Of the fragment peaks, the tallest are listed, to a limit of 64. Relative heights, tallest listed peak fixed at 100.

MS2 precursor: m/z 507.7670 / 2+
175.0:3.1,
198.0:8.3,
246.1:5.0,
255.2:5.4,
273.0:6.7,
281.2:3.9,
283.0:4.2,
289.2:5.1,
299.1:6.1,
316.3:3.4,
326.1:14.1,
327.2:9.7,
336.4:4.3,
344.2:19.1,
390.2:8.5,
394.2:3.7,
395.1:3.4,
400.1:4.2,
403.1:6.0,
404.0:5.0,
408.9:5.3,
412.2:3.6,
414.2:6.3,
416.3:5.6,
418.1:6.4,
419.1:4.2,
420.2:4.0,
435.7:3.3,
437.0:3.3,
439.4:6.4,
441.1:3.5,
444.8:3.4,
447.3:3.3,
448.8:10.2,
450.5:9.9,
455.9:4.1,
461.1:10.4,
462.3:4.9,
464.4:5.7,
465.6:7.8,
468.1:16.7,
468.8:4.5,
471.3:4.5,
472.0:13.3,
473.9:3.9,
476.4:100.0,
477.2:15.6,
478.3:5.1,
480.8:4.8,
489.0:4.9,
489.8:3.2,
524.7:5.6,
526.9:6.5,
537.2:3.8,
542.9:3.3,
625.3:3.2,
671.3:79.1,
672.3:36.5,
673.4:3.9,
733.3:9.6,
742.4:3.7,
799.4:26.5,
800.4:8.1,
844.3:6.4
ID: (+57.02)-GTGAPIATNR
Est. probability: 0.70
Neutral mass: 1013.519 Da
Fragment assignments:
175.0 → y1
198.0 → b2-H2O
273.0 → b3
289.2 → y2
326.1 → b4-H2O
344.2 → b4
390.2 → y3
441.1 → b5
461.1 → y4
625.3 → b7
671.3 → y6
672.3 → y6 13C
742.4 → y7
799.4 → y8
800.4 → y8 13C

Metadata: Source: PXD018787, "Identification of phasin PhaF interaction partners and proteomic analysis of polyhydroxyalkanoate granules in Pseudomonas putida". Derived from Pseudomonas putida KT2440. Conditions of this sample: strain: KT2440; material: PHA granules; medium: M63 nitrogen-limited minimal medium with 15 mM sodium octanoate; time: 24 hours; extract: glycerol gradient granule isolation. Digest: trypsin. Instrument: LTQ Orbitrap Velos (fragmentation by CID). Low-resolution MS/MS; allow 0.5 m/z on fragment masses.